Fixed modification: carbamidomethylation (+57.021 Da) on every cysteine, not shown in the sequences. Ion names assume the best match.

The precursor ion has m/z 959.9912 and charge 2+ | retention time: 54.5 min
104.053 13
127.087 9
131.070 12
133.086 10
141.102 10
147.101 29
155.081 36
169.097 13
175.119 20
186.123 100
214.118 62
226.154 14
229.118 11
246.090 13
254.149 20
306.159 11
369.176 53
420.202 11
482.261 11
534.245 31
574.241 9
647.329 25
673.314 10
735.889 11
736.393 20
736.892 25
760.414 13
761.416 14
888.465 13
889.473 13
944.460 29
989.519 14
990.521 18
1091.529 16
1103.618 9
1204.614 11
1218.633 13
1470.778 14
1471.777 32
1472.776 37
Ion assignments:
- 104.053: immonium M
- 175.119: y1
- 944.460: y8
- 1091.529: y9
- 1204.614: y10
Top hit: EIVEMILFPVVNEACR
Match confidence: 0.90
Mods: only the fixed ones; Formula: C85H139N21O25S2; Calculated mass: 1917.9692 Da; Precursor error: -0.7 ppm; Share of listed intensity explained: 11%; Bond coverage: 4 of 15; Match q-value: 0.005; Measured neutral mass: 1917.968 Da

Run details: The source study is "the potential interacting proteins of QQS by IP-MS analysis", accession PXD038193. In terms of species, the sample is from Arabidopsis thaliana. Sample conditions: material: anthers; time: flower stage 12-15; genotype: wild type; extract: anti-FLAG immunoprecipitation. For digestion, trypsin was used. MS instrument: LTQ | fragmentation: HCD.